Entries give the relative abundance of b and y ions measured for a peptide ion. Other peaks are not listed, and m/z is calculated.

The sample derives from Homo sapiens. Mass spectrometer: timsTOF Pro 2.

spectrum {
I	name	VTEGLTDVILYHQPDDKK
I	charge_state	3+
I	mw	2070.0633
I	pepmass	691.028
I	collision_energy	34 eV
m/z	I (%)	ion
275.208	44	y2
387.187	29	b4
390.235	28	y3
500.271	27	b5
572.293	48	y9^2
601.319	26	b6
602.314	39	y5
628.835	37	y10^2
716.346	24	b7
730.373	30	y6
786.407	36	y13^2
842.949	41	y14^2
867.432	37	y7
871.460	100	y15^2
935.981	99	y16^2
986.505	43	y17^2
1030.495	16	y8
1143.579	15	y9
1256.663	26	y10
1355.732	9	y11
1470.759	19	y12
}

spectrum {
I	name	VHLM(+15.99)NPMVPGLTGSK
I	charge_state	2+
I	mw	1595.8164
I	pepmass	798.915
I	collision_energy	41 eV
m/z	I (%)	ion
350.219	68	b3
497.254	59	b4
505.298	44	y5
611.297	50	b5
659.372	100	y7
758.441	76	y8
839.390	67	b7
889.481	71	y9
938.459	59	b8
986.534	54	y10
1100.577	72	y11
1247.612	66	y12
1360.696	42	y13
}

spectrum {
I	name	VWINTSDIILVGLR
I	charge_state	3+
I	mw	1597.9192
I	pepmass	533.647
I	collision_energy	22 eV
m/z	I (%)	ion
279.192	42	y5^2
288.203	17	y2
345.224	38	y3
444.293	51	y4
513.282	13	b4
557.377	100	y5
614.330	26	b5
670.461	28	y6
750.433	35	y13^2
816.389	22	b7
898.572	27	y8
929.473	18	b8
985.604	19	y9
1042.557	23	b9
1086.652	19	y10
1155.641	23	b10
}

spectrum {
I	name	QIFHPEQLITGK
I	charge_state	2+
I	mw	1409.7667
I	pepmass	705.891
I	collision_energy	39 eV
m/z	I (%)	ion
204.134	6	y2
242.150	13	b2
305.182	46	y3
389.218	26	b3
418.266	18	y4
526.277	25	b4
531.350	15	y5
623.330	7	b5
659.409	11	y6
752.373	21	b6
788.451	15	y7
880.431	27	b7
885.504	100	y8
993.515	31	b8
1022.563	16	y9
1106.599	12	b9
1169.631	6	y10
1207.647	10	b10
1264.668	6	b11
1282.715	3	y11
}

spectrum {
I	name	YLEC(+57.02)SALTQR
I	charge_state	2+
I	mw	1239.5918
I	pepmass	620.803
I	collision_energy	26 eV
m/z	I (%)	ion
277.155	28	b2
303.178	19	y2
404.225	24	y3
406.197	24	b3
517.309	25	y4
566.228	27	b4
588.346	36	y5
653.260	33	b5
675.378	59	y6
724.297	19	b6
835.409	47	y7
837.381	21	b7
938.429	13	b8
964.452	100	y8
1066.487	15	b9
1077.536	9	y9
}

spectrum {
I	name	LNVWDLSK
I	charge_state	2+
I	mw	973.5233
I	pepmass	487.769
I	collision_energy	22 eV
m/z	I (%)	ion
228.134	46	b2
234.145	40	y2
327.203	25	b3
347.229	34	y3
462.256	18	y4
513.282	34	b4
628.309	26	b5
648.335	62	y5
741.393	25	b6
747.404	100	y6
828.425	31	b7
861.446	59	y7
}

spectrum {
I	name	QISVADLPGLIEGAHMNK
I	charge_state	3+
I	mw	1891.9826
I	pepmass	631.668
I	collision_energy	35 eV
m/z	I (%)	ion
392.196	37	y3
428.250	60	b4
529.255	27	y4
583.803	83	y11^2
600.292	64	y5
614.314	33	b6
640.345	100	y12^2
657.314	43	y6
727.398	28	b7
733.377	57	y14^2
786.356	97	y7
899.440	28	y8
994.557	47	b10
1012.524	43	y9
1069.546	26	y10
1166.599	51	y11
}

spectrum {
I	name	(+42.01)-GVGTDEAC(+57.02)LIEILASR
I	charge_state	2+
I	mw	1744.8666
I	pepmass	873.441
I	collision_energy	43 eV
m/z	I (%)	ion
256.129	85	b3
333.188	100	y3
446.272	70	y4
559.356	73	y5
688.399	85	y6
801.483	56	y7
914.567	54	y8
1074.598	30	y9
1187.525	38	b11
}

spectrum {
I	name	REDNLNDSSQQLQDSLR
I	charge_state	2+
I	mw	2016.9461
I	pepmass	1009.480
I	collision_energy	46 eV
m/z	I (%)	ion
401.178	85	b3
618.321	50	y5
628.305	80	b5
742.348	69	b6
857.375	100	b7
1161.586	70	y10
}

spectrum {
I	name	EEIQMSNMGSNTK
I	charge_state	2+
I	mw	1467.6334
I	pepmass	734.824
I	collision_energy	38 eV
m/z	I (%)	ion
449.235	95	y4
500.235	84	b4
506.257	50	y5
631.276	62	b5
637.297	80	y6
751.340	81	y7
838.372	62	y8
969.413	100	y9
1097.471	93	y10
1210.555	76	y11
}